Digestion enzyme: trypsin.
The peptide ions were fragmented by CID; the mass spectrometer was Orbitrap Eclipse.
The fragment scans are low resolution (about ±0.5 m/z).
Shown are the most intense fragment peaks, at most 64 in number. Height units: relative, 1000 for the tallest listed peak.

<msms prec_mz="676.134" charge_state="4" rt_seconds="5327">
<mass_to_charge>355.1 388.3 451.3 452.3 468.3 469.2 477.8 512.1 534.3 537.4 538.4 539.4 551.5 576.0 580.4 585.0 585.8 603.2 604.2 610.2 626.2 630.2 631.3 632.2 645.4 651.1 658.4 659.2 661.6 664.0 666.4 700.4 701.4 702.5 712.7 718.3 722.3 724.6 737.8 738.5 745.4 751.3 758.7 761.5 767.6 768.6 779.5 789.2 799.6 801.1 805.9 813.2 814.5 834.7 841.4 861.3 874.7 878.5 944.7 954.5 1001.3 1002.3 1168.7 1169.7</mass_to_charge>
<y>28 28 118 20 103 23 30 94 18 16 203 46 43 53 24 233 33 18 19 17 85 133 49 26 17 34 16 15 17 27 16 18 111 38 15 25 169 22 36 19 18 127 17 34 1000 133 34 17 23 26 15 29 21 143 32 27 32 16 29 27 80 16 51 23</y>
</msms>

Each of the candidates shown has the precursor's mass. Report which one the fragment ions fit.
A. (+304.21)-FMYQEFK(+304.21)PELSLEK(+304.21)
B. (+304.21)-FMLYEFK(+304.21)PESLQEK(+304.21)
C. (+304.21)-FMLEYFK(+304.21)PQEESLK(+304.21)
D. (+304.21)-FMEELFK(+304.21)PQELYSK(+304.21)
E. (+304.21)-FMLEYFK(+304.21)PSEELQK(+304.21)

Which one? D, (+304.21)-FMEELFK(+304.21)PQELYSK(+304.21).

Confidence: 99%
Identified fragments:
* 451.3 = y1
* 538.4 = y2
* 539.4 = y2 M+1
* 585.0 = y7^2
* 701.4 = y3
* 702.5 = y3 M+1
* 767.6 = b7^2
* 801.1 = y8^2
* 814.5 = y4
* 841.4 = b4
* 874.7 = y9^2
* 944.7 = b10^2
* 954.5 = b5
* 1001.3 = b11^2
* 1168.7 = y7
* 1169.7 = y7 M+1